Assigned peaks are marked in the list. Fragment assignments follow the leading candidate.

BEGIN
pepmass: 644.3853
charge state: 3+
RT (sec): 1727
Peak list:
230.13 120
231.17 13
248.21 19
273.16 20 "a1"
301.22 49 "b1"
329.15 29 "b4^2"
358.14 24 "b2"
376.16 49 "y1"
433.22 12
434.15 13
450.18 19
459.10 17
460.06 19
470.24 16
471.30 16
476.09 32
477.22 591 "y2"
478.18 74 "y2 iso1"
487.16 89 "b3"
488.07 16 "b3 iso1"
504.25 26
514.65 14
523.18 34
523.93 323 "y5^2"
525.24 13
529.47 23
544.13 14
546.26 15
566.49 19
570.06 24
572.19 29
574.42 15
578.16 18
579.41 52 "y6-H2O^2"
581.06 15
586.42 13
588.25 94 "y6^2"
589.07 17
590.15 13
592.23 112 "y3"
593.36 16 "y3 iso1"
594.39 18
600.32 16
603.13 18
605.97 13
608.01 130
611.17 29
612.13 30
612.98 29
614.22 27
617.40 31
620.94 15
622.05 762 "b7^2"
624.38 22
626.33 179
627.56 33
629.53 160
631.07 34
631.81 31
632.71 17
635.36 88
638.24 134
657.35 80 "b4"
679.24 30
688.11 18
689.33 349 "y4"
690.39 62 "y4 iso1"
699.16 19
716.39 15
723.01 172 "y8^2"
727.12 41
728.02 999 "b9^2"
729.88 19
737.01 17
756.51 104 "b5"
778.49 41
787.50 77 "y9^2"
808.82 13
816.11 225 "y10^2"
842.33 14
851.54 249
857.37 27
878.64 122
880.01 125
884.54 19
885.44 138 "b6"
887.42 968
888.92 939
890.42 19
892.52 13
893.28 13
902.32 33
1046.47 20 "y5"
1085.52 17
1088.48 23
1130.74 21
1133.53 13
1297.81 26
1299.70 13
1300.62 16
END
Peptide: (tmt)-AGEK(ac)VEK(tmt)PDTK(tmt), 99%
Mods: a TMT 6/10/11-plex tag on the N-terminus, acetylation on K4, a TMT 6/10/11-plex tag on K7 and a TMT 6/10/11-plex tag on K11 | Monoisotopic mass: 1930.1344 Da | Matched intensity: 50% | Cleavages seen: 10 of 10 | Species: Homo sapiens | Observed mass: 1930.134 Da

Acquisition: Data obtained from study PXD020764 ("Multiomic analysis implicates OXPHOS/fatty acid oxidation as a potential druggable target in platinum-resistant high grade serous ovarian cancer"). The sample was sourced from Homo sapiens. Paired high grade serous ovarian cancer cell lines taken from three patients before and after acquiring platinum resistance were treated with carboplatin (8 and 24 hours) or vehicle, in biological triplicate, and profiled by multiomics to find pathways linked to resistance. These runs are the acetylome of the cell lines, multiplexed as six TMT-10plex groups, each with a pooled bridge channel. The sample: material: cells; health: high grade serous ovarian cancer; extract: acetyl-lysine peptide enrichment (acetylome); multiplexed conditions: cell line pairs (platinum-sensitive and resistant), carboplatin 8 h, 24 h or vehicle, plus bridge channel. Proteins were digested with trypsin. Spectra were recorded on Orbitrap Fusion using CID fragmentation. Fragments were measured at unit resolution, so match them within 0.5 m/z.